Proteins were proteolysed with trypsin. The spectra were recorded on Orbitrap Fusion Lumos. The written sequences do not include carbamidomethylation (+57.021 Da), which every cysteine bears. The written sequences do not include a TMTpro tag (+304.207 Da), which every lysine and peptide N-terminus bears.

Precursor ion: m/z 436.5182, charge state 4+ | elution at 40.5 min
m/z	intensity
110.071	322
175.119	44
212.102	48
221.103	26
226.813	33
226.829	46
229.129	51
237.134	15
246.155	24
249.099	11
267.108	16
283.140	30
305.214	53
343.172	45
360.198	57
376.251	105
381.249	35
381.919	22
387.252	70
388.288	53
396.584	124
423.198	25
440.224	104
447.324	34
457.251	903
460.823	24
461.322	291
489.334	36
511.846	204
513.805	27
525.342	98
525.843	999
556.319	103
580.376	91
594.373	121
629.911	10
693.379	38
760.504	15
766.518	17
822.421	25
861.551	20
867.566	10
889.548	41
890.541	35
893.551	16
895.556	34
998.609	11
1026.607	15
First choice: ALKEHVPNAR 0.99
Modified residues: only the fixed ones; Elemental formula: C65[13C]14H133N19[15N]4O20; Mass error: -0.7 ppm; Cleavages seen: 9 of 9; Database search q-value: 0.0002; Measured neutral mass: 1742.044 Da; Order not shown by the fragments: none
Assignments:
m/z 110.071: imm. H
m/z 175.119: y1
m/z 212.102: int. PN
m/z 229.129: y4^2
m/z 237.134: int. HV
m/z 246.155: y2
m/z 249.099: int. EH-18
m/z 267.108: int. EH
m/z 283.140: int. PNA
m/z 305.214: intact tag
m/z 343.172: y3-17
m/z 360.198: y3
m/z 376.251: b1
m/z 396.584: b5^3
m/z 440.224: y4-17
m/z 457.251: y4
m/z 461.322: b3^2
m/z 489.334: b2
m/z 525.843: b4^2
m/z 556.319: y5
m/z 594.373: b5^2
m/z 693.379: y6
m/z 822.421: y7